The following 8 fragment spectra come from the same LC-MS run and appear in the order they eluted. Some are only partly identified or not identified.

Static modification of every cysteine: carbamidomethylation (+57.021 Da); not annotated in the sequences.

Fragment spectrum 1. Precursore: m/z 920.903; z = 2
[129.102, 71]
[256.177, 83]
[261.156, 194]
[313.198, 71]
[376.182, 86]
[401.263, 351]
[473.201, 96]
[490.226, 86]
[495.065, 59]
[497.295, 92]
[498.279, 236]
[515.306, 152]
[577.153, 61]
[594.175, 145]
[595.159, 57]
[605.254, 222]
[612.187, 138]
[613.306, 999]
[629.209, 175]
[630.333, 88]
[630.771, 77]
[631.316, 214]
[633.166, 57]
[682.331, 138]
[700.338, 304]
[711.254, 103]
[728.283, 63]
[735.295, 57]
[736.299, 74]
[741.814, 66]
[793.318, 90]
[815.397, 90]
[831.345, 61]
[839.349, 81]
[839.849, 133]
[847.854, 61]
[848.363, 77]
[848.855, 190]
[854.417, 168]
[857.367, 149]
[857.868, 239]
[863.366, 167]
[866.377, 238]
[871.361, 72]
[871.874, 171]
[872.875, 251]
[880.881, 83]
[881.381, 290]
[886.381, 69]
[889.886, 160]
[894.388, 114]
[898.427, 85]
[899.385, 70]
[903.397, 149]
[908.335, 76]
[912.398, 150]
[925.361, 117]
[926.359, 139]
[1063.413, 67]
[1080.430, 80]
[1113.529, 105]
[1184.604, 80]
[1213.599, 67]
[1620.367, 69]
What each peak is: y2 261.156, y3 376.182, y4 490.226, y5 629.209, y6 728.283, y15^2+ 793.318, b2 256.177, b3 313.198, b5 498.279, b6 613.306, b7 700.338, b9 898.427, b11 1113.529, b16^2+ 847.854, y1-H2O 129.102, y4-NH3 473.201, y5-NH3 612.187, y6-NH3 711.254, y8-H2O 925.361, b7-H2O 682.331, b16-NH3^2+ 839.349, parent-NH3^2+ 912.398, b16-NH3^2+ isotope 839.849, b16^2+ isotope 848.363
Proposed peptides: {"RVGANDSPTSQVDNDNK plus an aluminium ion in place of three protons (+23.958 Da), site not determined": "90%"}

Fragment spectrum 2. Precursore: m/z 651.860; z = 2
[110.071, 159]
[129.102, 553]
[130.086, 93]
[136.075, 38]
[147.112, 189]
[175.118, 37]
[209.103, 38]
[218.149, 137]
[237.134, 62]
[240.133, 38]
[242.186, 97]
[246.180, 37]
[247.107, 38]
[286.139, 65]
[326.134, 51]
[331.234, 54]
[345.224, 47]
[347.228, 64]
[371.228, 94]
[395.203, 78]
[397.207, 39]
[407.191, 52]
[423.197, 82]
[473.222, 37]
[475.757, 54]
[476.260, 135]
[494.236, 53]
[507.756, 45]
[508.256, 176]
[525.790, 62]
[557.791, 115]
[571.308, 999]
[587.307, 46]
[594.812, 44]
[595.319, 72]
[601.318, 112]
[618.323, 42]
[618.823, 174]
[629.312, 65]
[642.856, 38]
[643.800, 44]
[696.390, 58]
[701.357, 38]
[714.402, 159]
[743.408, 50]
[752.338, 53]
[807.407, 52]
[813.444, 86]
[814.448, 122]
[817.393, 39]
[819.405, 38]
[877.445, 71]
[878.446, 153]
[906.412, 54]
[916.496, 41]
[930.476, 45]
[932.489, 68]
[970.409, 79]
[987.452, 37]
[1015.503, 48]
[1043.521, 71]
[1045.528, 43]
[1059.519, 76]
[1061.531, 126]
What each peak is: y1 147.112, y2 246.180, y3 347.228, y7 819.405, y8 932.489, y9 1061.531, y10^2+ 595.319, b2 242.186, b3 371.228, b6 714.402, y1-H2O 129.102, y1-NH3 130.086, y5-H2O 571.308, y9-H2O 1043.521, b6-H2O 696.390, parent-H2O^2+ 642.856, int(ELTE) 473.222
Proposed peptides: {"IKELTEP(+15.99)ETVK": "75%"}

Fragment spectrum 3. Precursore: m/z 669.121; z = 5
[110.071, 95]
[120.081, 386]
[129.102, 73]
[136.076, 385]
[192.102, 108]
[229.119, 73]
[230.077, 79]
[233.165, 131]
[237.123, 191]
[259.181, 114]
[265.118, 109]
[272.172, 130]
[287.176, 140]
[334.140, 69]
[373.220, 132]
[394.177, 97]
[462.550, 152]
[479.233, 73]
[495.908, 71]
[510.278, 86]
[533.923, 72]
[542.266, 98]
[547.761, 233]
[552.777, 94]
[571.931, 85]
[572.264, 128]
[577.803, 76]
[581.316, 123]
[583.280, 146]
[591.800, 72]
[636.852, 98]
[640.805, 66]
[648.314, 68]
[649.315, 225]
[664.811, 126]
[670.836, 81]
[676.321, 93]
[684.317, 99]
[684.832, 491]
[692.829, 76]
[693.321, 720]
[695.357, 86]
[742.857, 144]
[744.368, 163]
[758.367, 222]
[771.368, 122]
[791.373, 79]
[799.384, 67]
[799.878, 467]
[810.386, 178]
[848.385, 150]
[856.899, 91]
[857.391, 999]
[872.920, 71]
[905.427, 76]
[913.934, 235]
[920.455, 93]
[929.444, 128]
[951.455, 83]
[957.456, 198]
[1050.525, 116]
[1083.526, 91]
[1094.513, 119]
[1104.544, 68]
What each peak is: y2 272.172, y3 373.220, y4 510.278, y5 581.316, y6 695.357, y11^2+ 693.321, y11^3+ 462.550, y13^2+ 771.368, y14^2+ 799.878, b2 265.118, b5 648.314, y11-H2O^2+ 684.317, b3-H2O 394.177, a2 237.123, int(DGG) 230.077, int(DAF) 334.140, H immonium 110.071, F immonium 120.081, Y immonium 136.076
Proposed peptides: {"YTFVHSKYVDAFIDGGVGYT(+27.99)HFNNAHTPR": "30%"}

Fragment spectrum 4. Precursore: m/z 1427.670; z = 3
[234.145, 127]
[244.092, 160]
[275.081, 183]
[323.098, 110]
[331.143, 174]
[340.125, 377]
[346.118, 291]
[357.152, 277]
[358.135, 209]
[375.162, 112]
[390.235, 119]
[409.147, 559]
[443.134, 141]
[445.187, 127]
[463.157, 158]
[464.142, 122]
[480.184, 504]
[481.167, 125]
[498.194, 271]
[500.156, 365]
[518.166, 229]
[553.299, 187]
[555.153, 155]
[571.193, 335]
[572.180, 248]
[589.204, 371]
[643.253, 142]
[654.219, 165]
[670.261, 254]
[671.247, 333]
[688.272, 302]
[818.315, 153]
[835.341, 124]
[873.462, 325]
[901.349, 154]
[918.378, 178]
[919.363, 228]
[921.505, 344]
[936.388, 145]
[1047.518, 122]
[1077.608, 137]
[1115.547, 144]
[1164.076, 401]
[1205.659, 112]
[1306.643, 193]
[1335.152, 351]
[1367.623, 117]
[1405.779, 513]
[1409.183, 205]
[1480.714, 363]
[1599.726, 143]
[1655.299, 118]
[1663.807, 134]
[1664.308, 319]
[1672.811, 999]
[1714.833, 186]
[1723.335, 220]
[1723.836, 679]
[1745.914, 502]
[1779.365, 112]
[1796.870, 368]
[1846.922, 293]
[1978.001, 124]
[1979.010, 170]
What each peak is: y2 234.145, y4 390.235, y5 553.299, y9 921.505, y10 1077.608, y11 1205.659, y13 1405.779, y16 1745.914, y16^2+ 873.462, y18 1978.001, y20^2+ 1115.547, y21^2+ 1164.076, y24^2+ 1306.643, y25^2+ 1335.152, y28^2+ 1480.714, y32^2+ 1672.811, y33^2+ 1723.335, y34^2+ 1796.870, b2 244.092, b3 358.135, b4 518.166, b5 589.204, b6 688.272, b7 835.341, b8 936.388, y32-H2O^2+ 1663.807, y32-NH3^2+ 1664.308, y33-NH3^2+ 1714.833, b3-H2O 340.125, b4-H2O 500.156, b5-H2O 571.193, b5-NH3 572.180, b6-H2O 670.261, b6-NH3 671.247, b7-NH3 818.315, b8-H2O 918.378, b8-NH3 919.363, int(NC) 275.081, int(CAV) 331.143, int(NCA) 346.118, int(NCAV) 445.187, y33^2+ isotope 1723.836, y18 isotope 1979.010
Proposed peptides: {"ENNCAVFTPSSIGSFGPSTPHDMTPQDTVQRPGTIYGVSK selected as M+1": "99%"}
Molecular formula: C184H283N51O63S2

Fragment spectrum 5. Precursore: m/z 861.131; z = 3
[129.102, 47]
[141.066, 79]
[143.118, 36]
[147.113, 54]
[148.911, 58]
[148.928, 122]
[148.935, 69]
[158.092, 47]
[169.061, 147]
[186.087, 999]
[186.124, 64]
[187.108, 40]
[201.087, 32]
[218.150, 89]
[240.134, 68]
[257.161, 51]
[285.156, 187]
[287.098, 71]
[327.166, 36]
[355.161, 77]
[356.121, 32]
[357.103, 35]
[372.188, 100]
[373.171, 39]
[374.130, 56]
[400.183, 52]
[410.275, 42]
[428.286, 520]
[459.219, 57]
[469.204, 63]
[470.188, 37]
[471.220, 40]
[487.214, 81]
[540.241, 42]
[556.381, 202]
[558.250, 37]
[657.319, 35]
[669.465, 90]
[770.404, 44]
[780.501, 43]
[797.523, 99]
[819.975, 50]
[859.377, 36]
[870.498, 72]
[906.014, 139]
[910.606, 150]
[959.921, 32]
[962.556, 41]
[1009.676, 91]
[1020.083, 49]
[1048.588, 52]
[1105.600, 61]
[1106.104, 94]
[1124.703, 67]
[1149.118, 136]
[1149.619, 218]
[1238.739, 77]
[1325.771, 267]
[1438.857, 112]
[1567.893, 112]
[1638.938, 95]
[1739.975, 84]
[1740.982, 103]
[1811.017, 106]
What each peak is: y1 147.113, y2 218.150, y4 428.286, y5 556.381, y6 669.465, y7 797.523, y8 910.606, y9 1009.676, y10 1124.703, y11 1238.739, y12 1325.771, y13 1438.857, y14 1567.893, y15 1638.938, y15^2+ 819.975, y16 1739.975, y16^2+ 870.498, y17 1811.017, y17^2+ 906.014, y18^2+ 962.556, y21^2+ 1105.600, y22^2+ 1149.118, b2 186.087, b3 285.156, b4 372.188, b5 487.214, y1-H2O 129.102, y4-H2O 410.275, y7-NH3 780.501, b2-NH3 169.061, b4-NH3 355.161, b5-H2O 469.204, b5-NH3 470.188, a2 158.092, a3 257.161, a5 459.219, int(VS) 187.108, int(AE) 201.087, int(N(+0.98)GN) 287.098, int(ATAE) 373.171, int(SN(+0.98)GN) 374.130, int(N(+0.98)GNI) 400.183, y21^2+ isotope 1106.104, y22^2+ isotope 1149.619, y16 isotope 1740.982
Proposed peptides: {"ANVSN(+0.98)GNIATAEISNDVLQLKPLAK": "90%", "ANVSNGN(+0.98)IATAEISNDVLQLKPLAK": "5%"}
The fragments leave the site open.
Molecular formula: C111H189N31O39

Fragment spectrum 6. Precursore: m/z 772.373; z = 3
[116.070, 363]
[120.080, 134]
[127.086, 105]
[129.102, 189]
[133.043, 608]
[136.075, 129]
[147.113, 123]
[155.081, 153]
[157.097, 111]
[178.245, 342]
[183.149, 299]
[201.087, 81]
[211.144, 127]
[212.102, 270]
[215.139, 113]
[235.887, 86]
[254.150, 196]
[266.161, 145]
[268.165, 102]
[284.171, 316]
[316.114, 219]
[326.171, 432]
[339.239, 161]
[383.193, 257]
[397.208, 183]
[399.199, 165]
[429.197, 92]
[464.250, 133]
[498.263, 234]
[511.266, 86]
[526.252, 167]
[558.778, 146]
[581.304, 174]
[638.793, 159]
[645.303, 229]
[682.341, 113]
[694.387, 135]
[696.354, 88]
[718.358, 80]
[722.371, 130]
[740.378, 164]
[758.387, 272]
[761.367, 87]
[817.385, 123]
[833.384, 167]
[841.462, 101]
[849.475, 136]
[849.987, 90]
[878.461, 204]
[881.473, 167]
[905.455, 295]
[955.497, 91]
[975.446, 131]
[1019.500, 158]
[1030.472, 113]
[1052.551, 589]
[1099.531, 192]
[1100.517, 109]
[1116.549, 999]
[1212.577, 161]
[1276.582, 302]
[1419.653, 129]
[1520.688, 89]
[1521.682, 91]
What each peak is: y1 147.113, y2 284.171, y3 399.199, y4 498.263, y5 645.303, y6 758.387, y7 905.455, y8 1019.500, y9 1116.549, y9^2+ 558.778, y10 1276.582, y10^2+ 638.793, y12 1520.688, y13^2+ 817.385, b2 157.097, b3 254.150, b7 682.341, y2-H2O 266.161, y5-CH4SO 581.304, y6-CH4SO 694.387, y6-H2O 740.378, y7-CH4SO 841.462, y8-CH4SO 955.497, y9-CH4SO 1052.551, y9-NH3 1099.531, y10-CH4SO 1212.577, b5-H2O 464.250, b9-H2O 878.461, a2 129.102, int(GP-CO) 127.086, int(GP) 155.081, int(PL-CO) 183.149, int(AE) 201.087, int(PL) 211.144, int(PN) 212.102, int(LT) 215.139, int(GPL) 268.165, int(DAE) 316.114, int(PLD) 326.171, int(GPLD) 383.193, int(PLDA) 397.208, int(LDAE) 429.197, int(PLDAE) 526.252, int(PNFLM(+15.99)V) 718.358, F immonium 120.080, C(cam) immonium 133.043, y12 isotope 1521.682
Proposed peptides: {"VGPLDAELTE(+14.02)CPNFLM(+15.99)VDHK": "90%"}
Molecular formula: C101H159N25O33S2
Taxon: Prevotella intermedia

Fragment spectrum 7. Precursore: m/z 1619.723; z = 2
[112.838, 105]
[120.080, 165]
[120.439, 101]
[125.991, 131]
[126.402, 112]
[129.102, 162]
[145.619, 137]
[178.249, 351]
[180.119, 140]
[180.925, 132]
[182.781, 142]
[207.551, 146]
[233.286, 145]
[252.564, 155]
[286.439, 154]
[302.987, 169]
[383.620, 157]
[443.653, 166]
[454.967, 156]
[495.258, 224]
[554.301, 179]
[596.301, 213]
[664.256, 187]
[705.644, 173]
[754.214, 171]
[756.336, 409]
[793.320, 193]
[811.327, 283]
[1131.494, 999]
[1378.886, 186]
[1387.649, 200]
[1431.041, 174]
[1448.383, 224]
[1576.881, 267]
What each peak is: y4 495.258, y5 596.301, y6 756.336, y9 1131.494, b6 664.256, b7 811.327, b13 1387.649, y1-H2O 129.102, b7-H2O 793.320, F immonium 120.080
Proposed peptides: {"DTFGENFIGVGIHQFNQSDPMFCTNYAK selected as M+1": "90%"}
Molecular formula: C144H205N37O45S2

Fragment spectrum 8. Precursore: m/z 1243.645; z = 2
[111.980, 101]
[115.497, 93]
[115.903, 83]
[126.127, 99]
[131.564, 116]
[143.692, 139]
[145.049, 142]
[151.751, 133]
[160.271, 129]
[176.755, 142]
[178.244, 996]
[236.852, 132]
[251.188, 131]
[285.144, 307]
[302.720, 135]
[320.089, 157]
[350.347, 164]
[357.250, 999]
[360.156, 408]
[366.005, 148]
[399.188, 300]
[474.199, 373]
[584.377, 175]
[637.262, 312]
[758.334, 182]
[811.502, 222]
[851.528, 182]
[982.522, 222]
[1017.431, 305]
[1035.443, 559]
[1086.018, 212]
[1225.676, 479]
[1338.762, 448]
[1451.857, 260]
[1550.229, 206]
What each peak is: y3 357.250, y5 584.377, y8 811.502, y12 1225.676, y13 1338.762, y14 1451.857, b2 285.144, b3 399.188, b6 758.334, b8 1035.443, b8-H2O 1017.431, int(PFD) 360.156, int(NPFD) 474.199, int(PFDNY) 637.262
Proposed peptides: {"(+42.01)-LENPFDNYIIGLDEGAVNIPLK": "20%", "(+42.01)-LENPFDNYILGLDEGAVNIPLK": "20%"}
Leucine and isoleucine cannot be told apart here.

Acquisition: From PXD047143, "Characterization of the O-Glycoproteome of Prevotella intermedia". The sample was sourced from Prevotella intermedia ATCC 25611 = DSM 20706. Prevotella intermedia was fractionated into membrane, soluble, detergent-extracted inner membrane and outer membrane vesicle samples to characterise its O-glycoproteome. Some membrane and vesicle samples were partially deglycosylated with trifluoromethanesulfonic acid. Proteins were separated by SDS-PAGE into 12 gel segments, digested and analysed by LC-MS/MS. Conditions of this sample: strain: ATCC 25611. Cleaved with trypsin. Instrument = Orbitrap Fusion Lumos.